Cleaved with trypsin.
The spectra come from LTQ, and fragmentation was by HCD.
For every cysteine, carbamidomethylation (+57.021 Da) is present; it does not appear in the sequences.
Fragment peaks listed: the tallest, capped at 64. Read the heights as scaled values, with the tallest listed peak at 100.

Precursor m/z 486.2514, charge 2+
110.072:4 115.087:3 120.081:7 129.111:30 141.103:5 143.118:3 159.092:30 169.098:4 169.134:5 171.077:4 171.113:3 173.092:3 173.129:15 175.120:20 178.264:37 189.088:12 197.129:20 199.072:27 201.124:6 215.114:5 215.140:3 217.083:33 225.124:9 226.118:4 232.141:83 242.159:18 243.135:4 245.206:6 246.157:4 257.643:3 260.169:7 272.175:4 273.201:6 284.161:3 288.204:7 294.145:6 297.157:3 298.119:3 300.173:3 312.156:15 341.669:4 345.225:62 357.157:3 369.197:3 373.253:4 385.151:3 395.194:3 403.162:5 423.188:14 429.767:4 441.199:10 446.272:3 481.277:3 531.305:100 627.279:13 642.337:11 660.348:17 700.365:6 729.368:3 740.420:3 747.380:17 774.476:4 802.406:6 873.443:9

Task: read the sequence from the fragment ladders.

Neutral precursor mass: 970.488 Da, from m/z 486.2514 at charge 2+.

Reading the y ions from the C-terminus, with water plus a proton (19.018) as the start:
y1 175.120: +156.102 = R
y2 232.141: +57.021 = G
y3 345.225: +113.084 = L/I
y4 531.305: +186.080 = W
y5 660.348: +129.043 = E
y6 747.380: +87.032 = S
Delta (MH+ - last y): 224.12 = residues left unassigned

b-ion series, N-terminus onward, starting at 1.007 (a proton):
b(n) 225.124: +224.117 = residues left unassigned
b(n) 312.156: +87.032 = S
b(n) 441.199: +129.043 = E
b(n) 627.279: +186.080 = W
From the last b ion up to MH+ less water: 326.21 = residues left unassigned

Partial sequence: [gap 224.117]SEWLGR. Any L could be I.

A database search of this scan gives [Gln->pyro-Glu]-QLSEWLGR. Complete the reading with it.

The gap of 224.117 is [Gln->pyro-Glu]-QL, calculated 224.116.
Its calculated mass is 970.487 Da, and the precursor gives 970.488.

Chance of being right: 99%
Annotated peaks:
y1 +R: 175.120
y2 +G: 232.141
y3 +L: 345.225
y4 +W: 531.305
y5 +E: 660.348
y6 +S: 747.380
b2 +[Gln->pyro-Glu]-QL: 225.124
b3 +S: 312.156
b4 +E: 441.199
b5 +W: 627.279
y2-NH3: 215.114
y4-NH3++: 257.643
y5-H2O: 642.337
y6-H2O: 729.368
b3-H2O: 294.145
b4-H2O: 423.188
a2: 197.129
a3: 284.161
int. LG-CO: 143.118
int. LG: 171.113
int. LS-CO: 173.129
int. SE-CO: 189.088
int. SE-H2O: 199.072
int. LS: 201.124
int. SE: 217.083
int. WL-CO: 272.175
int. WL: 300.173
int. SEW-H2O: 385.151
int. SEW: 403.162
Imm-W: 159.092